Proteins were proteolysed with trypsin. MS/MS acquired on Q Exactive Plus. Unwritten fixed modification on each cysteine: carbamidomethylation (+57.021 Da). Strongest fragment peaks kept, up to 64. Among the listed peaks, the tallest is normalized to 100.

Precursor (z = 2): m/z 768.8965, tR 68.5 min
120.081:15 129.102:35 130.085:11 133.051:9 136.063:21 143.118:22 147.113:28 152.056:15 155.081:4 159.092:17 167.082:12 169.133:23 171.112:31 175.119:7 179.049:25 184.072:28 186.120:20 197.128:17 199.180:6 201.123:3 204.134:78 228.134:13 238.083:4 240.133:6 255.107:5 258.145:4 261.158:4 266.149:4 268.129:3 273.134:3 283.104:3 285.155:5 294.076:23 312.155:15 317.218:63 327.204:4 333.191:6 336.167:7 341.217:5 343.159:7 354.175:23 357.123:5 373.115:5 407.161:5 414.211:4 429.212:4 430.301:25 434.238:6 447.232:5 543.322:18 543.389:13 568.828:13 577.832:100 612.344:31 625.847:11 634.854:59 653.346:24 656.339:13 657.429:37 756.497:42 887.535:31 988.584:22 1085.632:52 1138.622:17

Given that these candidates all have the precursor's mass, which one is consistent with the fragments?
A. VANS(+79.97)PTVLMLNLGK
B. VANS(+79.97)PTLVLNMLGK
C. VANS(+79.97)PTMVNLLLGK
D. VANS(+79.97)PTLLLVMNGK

Option: C; peptide: VANS(+79.97)PTMVNLLLGK.

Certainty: 99%
Explained peaks: 129.102 y(1)-H2O, 130.085 y(1)-NH3, 143.118 a(2), 147.113 y(1), 171.112 b(2), 204.134 y(2), 228.134 internal NL, 268.129 b(3)-NH3, 285.155 b(3), 317.218 y(3), 327.204 internal VNL, 341.217 internal NLL, 354.175 b(4)-H3PO4, 429.212 internal PTMV, 430.301 y(4), 543.322 y(10)^2, 543.389 y(5), 577.832 y(11)-H3PO4^2, 634.854 y(12)-H3PO4^2, 656.339 internal PTMVNL, 657.429 y(6), 756.497 y(7), 887.535 y(8), 988.584 y(9), 1085.632 y(10)